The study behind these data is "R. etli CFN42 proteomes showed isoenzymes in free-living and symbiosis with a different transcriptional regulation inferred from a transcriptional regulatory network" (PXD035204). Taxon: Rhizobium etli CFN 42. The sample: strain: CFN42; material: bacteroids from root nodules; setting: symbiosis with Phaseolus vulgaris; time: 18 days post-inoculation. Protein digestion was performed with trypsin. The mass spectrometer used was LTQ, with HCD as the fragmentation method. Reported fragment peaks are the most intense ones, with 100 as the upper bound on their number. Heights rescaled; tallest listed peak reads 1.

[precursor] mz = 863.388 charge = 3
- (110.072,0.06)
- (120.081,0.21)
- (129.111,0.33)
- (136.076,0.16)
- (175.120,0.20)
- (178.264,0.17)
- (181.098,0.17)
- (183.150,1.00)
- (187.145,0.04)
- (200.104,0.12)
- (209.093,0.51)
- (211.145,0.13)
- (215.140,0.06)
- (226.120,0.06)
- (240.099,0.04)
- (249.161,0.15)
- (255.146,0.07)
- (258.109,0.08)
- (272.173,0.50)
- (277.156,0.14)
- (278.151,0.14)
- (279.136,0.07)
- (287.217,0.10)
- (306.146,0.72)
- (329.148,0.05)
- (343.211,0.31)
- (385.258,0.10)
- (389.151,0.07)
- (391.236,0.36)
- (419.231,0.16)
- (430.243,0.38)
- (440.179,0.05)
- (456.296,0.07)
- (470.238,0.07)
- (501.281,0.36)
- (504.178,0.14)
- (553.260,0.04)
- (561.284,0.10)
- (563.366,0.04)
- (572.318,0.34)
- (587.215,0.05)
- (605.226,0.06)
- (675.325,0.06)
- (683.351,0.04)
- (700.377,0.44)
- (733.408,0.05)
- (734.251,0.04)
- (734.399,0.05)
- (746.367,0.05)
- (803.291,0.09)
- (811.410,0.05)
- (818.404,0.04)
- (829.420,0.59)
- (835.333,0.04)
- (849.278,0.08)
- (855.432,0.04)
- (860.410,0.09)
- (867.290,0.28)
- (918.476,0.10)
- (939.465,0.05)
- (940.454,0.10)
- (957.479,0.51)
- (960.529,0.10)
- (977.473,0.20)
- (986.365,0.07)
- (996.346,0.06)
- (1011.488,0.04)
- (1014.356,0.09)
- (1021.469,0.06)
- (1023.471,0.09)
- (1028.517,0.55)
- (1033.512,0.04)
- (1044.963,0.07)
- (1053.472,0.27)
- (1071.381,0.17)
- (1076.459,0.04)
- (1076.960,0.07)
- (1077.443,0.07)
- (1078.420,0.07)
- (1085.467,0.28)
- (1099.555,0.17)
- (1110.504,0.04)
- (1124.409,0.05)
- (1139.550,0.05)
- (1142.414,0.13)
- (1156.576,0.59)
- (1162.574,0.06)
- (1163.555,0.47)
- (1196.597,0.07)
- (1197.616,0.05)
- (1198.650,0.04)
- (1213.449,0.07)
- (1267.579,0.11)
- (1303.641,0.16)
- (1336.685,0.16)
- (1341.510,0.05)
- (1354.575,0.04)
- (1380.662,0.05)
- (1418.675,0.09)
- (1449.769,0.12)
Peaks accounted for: 175.120 [y1+ +R], 272.173 [y2+ +P], 343.211 [y3+ +A], 430.243 [y4+ +S], 501.281 [y5+ +A], 572.318 [y6+ +A], 700.377 [y7+ +Q], 829.420 [y8+ +E], 957.479 [y9+ +Q], 1028.517 [y10+ +A], 1099.555 [y11+ +A], 1156.576 [y12+ +G], 1303.641 [y13+ +F], 1418.675 [y14+ +D], 1085.467 [y21++], 209.093 [b2+ +[Gln->pyro-Glu]-QP], 306.146 [b3+ +P], 419.231 [b4+ +L], 255.146 [y2-NH3+], 683.351 [y7-NH3+], 811.410 [y8-H2O+], 939.465 [y9-H2O+], 940.454 [y9-NH3+], 470.238 [y9-H2O++], 1011.488 [y10-NH3+], 1139.550 [y12-NH3+], 1053.472 [y21-CH4SO++], 1076.459 [y21-H2O++], 1076.960 [y21-NH3++], 181.098 [a2+], 278.151 [a3+], 391.236 [a4+], 183.150 [internal-PL-CO], 200.104 [internal-AQ], 211.145 [internal-PL], 240.099 [internal-QE-H2O], 258.109 [internal-QE], 329.148 [internal-AQE], 389.151 [internal-PSGM[Oxidation]], 504.178 [internal-PSGM[Oxidation]D], 605.226 [internal-PSGM[Oxidation]DT], 120.081 [imm(F)]
Peptide call: [Gln->pyro-Glu]-QPPLPSGM[Oxidation]DTM[Oxidation]DFGAAQEQAASAPR
Confidence: 0.99
Molecular formula: C108H166N30O40S2 | Calculated mass: 2587.1319 Da | Explained intensity: 66% | Bonds covered: 17 of 24 | Observed mass: 2587.142 Da | Order not fixed by the main ion series: Q1-P2, P5-M11